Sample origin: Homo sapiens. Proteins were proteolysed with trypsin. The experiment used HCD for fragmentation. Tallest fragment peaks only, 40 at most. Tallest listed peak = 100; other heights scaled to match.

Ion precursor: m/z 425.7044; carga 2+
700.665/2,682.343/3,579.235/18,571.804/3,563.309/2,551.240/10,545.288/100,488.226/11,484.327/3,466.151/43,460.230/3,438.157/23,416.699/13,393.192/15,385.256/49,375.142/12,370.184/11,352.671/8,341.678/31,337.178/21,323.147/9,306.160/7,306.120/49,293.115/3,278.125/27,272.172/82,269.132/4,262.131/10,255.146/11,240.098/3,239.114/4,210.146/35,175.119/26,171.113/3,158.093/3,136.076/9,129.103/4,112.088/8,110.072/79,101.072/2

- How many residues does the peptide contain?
  It contains 7 residues.

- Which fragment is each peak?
  y1	175.119
y2	272.172
y3	385.256
y4	545.288
y5	682.343
y5^2+	341.678
y6^2+	370.184
b3	306.120
b4	466.151
b5	579.235
y1-NH3	158.093
y2-NH3	255.146
a3	278.125
a4	438.157
a5	551.240
precursor-H2O^2+	416.699
Imm-Q	101.072
Imm-H	110.072
Imm-R-NH3	112.088

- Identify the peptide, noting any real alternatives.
  (pyro)-QGHC(cam)LPR
Probability: 0.99
Not ruled out: none

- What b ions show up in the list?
  b3, b4 and b5.

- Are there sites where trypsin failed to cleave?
  No site was missed.

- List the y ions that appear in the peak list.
  y1, y2, y3, y4, y5 and y6.

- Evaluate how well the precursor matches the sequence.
  From the calculated m/z, 425.7031, an error of +3.2 ppm follows.